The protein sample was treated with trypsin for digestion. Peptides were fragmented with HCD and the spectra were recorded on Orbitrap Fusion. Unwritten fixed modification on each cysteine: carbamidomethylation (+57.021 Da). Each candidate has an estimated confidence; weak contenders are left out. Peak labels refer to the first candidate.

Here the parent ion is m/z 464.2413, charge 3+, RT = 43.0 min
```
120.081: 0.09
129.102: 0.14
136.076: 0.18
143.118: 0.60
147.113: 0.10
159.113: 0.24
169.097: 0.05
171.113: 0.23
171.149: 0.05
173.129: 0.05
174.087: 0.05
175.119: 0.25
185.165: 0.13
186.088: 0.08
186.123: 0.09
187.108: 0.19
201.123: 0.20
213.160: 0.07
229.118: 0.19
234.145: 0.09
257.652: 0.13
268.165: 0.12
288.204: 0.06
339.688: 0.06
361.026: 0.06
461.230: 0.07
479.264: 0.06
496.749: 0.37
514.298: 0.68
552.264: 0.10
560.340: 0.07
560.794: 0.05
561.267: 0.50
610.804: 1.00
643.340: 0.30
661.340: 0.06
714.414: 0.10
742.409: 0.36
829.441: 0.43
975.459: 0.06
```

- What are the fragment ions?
  175.119 [y1 +R], 339.688 [y5++], 461.230 [y7++ +NE], 496.749 [y8++ +A], 561.267 [y9++ +E], 610.804 [y10++ +V], 171.113 [b2 +AV], 661.340 [y5-NH3], 975.459 [y8-NH3], 552.264 [y9-H2O++], 143.118 [a2], 186.088 [int AN], 201.123 [int VE-CO], 229.118 [int VE], 120.081 [imm F]

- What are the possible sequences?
  AVVEANEEAFRR (confidence 0.99)